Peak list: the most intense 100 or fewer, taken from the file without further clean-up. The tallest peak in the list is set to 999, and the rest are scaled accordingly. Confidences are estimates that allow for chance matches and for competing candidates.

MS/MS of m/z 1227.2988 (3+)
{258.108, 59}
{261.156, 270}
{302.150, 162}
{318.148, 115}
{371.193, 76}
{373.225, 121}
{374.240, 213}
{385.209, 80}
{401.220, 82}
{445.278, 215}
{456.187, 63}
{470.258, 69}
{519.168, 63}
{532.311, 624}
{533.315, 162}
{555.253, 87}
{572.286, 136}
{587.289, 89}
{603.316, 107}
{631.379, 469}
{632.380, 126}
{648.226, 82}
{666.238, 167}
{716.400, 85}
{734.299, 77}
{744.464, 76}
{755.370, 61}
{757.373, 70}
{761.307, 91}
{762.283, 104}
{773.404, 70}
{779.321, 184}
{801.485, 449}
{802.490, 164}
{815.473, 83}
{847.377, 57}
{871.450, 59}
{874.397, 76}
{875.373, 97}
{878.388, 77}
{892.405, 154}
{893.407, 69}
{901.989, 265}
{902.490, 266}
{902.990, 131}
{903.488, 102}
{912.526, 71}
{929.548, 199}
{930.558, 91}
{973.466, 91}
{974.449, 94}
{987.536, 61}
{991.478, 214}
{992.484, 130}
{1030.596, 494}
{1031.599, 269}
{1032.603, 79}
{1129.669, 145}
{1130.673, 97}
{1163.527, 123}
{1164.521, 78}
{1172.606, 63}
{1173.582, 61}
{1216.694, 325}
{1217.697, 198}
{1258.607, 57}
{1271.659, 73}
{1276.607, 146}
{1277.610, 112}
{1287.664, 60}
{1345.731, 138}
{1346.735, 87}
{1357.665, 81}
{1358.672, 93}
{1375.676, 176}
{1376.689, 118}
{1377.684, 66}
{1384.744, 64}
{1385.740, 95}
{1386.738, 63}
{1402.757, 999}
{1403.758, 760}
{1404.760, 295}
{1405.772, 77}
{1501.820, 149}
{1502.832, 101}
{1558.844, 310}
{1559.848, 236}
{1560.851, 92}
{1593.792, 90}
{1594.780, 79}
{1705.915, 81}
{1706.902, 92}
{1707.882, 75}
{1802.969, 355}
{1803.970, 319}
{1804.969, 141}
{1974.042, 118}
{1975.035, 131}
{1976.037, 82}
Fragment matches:
mz,ion
261.156,y2
374.240,y3
445.278,y4
532.311,y5
631.379,y6
744.464,y7
801.485,y8
929.548,y9
1030.596,y10
1129.669,y11
1216.694,y12
1345.731,y13
1402.757,y14
1501.820,y15
1558.844,y16
1705.915,y17
1802.969,y18
901.989,y18++
1974.042,y20
666.238,b6
779.321,b7
892.405,b8
991.478,b9
1163.527,b11
1276.607,b12
1375.676,b13
1593.792,b15
912.526,y9-NH3
1384.744,y14-H2O
1385.740,y14-NH3
648.226,b6-H2O
761.307,b7-H2O
874.397,b8-H2O
875.373,b8-NH3
973.466,b9-H2O
974.449,b9-NH3
1258.607,b12-H2O
1357.665,b13-H2O
302.150,internal PFG
385.209,internal LVGD
401.220,internal PFGV
533.315,y5 isotope
632.380,y6 isotope
802.490,y8 isotope
893.407,b8 isotope
902.490,y18++ isotope
902.990,y18++ 2nd isotope
903.488,y18++ 3rd isotope
930.558,y9 isotope
992.484,b9 isotope
1031.599,y10 isotope
1032.603,y10 2nd isotope
1130.673,y11 isotope
1164.521,b11 isotope
1217.697,y12 isotope
1277.610,b12 isotope
1346.735,y13 isotope
1358.672,b13-H2O isotope
1376.689,b13 isotope
1377.684,b13 2nd isotope
1386.738,y14-NH3 isotope
1403.758,y14 isotope
1404.760,y14 2nd isotope
1405.772,y14 3rd isotope
1502.832,y15 isotope
1559.848,y16 isotope
1560.851,y16 2nd isotope
1803.970,y18 isotope
1804.969,y18 2nd isotope
1975.035,y20 isotope
1976.037,y20 2nd isotope
Candidates: {"FSDSNDILVGDLVFAIGNPFGVGESVTQGIVSALNK": "confident"}
Modifications: none
Chemical formula: C165H259N41O54
Theoretical neutral mass: 3678.8781 Da
Bonds covered: 26 of 35
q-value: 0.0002
Neutral mass: 3678.875 Da

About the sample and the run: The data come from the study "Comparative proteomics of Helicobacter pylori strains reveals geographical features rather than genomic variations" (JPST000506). Experimental condition: organism: Helicobacter pylori. Proteins were proteolysed with trypsin.